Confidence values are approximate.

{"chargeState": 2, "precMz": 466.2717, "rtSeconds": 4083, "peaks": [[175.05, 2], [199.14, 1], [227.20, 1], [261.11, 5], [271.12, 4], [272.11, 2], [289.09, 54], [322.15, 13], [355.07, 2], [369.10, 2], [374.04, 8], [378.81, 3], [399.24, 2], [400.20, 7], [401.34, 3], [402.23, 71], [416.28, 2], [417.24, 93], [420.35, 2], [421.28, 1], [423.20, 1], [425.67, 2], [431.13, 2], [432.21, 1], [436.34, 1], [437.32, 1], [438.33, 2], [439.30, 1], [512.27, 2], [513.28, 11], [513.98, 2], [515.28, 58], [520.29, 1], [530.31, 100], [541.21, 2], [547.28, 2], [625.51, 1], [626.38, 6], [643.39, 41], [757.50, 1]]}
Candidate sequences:
- [+27.9949]-FILIQNR, probability 90%
PTMs: formylation on the N-terminus
Chemical formula: C43H70N12O11
Error: +0.2 ppm
Matched intensity: 89%
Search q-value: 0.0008
Precursor neutral mass: 930.529 Da
Order not fixed by the main ion series: Q5-R7
What each peak is:
y3 417.24
y4 530.31
y5 643.39
y5²⁺ 322.15
y6²⁺ 378.81
b3 402.23
b4 515.28
y3-H2O 399.24
y3-NH3 400.20
y4-NH3 513.28
a2 261.11
y2 or b2 289.09

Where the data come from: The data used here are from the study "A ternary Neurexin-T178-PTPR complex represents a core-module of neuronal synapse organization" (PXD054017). Organisms in this study: Mus musculus and Rattus norvegicus. Conditions of this sample: material: brain membrane fraction; treatment: affinity purification with anti-GBRG2; method: Orbitrap Elite, CID top10. Proteins were proteolysed with trypsin. Fragment m/z values are accurate only to about 0.5.